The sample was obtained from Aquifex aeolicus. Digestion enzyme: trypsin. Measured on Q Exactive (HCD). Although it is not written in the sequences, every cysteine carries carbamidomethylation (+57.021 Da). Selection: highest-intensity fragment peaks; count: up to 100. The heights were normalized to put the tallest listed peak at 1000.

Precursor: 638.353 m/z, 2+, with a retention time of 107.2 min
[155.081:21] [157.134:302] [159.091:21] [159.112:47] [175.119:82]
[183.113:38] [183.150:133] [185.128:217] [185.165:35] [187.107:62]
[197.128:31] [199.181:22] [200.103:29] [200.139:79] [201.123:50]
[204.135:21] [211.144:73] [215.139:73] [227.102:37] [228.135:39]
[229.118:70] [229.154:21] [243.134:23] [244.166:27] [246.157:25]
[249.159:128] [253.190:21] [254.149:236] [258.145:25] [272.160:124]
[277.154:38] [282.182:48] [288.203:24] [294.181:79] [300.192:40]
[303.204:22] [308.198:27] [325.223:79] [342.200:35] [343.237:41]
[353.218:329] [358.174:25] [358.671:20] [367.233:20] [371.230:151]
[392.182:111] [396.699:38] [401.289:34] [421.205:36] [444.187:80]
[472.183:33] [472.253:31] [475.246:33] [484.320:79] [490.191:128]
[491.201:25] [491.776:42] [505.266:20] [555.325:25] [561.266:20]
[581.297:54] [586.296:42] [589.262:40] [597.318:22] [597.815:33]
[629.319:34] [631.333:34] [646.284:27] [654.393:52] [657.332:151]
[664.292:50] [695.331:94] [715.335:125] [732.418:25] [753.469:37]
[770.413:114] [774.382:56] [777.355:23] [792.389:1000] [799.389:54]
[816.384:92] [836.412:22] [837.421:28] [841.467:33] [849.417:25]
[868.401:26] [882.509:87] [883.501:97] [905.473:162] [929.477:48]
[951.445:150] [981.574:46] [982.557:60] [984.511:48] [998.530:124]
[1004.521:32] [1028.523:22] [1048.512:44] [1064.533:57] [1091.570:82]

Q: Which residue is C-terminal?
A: Lysine [K].

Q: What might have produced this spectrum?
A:
- ALSVIPGYGDVGK [very high, 99%]

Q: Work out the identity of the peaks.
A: y8 792.389 | b4-H2O 353.218 | a2 157.134 | b3-H2O 254.149 | b2 185.128 | y9 905.473 | b4 371.230 | IP-CO internal 183.150 | PGYGD internal 490.191 | b3 272.160 | y7 695.331 | y11 1091.570 | b5 484.320 | IP internal 211.144 | y2-NH3 187.107 | y8-H2O 774.382 | LS internal 201.123 | LSV-H2O internal 282.182 | a4 343.237 | LSV internal 300.192 | PGYGDV internal 589.262 | y8^2 396.699 | LS-H2O internal 183.113 | y5 475.246 | a3 244.166 | y3 303.204 | y2 204.135 | PG internal 155.081 | VIPG internal 367.233

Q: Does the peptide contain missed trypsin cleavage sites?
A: No missed sites.